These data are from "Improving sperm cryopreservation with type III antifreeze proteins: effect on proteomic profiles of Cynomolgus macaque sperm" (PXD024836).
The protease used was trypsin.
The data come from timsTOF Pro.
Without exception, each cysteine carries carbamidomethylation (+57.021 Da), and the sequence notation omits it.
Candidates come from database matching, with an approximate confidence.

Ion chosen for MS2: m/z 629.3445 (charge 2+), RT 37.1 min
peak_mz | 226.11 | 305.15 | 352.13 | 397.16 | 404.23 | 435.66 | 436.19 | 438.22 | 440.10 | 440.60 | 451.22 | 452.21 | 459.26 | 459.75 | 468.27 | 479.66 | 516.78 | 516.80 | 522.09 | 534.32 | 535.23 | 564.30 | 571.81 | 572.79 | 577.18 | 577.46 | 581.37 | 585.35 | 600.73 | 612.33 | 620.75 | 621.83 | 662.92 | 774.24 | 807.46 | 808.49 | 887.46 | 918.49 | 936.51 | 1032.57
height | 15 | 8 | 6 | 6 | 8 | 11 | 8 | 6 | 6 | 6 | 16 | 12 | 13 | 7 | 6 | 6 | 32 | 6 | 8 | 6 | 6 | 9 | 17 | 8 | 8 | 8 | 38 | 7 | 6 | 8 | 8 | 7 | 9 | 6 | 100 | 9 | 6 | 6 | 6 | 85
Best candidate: PQPQPEPIPVR (confidence 0.99)
Calculated monoisotopic mass: 1256.6877 Da; Error: -10.5 ppm; Cleavages seen: 5 of 10; Precursor neutral mass: 1256.674 Da; Peptide ends: one end was not made by the enzyme; Order not shown by the fragments: P1-Q2, P5-E6, P7-I8, P9-R11
Fragment matches:
226.11 → b2
305.15 → b3-18
404.23 → y7^2
451.22 → b4
452.21 → int(PQPE)
459.26 → y8-18^2
459.75 → y8-17^2
468.27 → y8^2
516.80 → y9^2
571.81 → y10-18^2
581.37 → y5
807.46 → y7
887.46 → b8
918.49 → y8-17
1032.57 → y9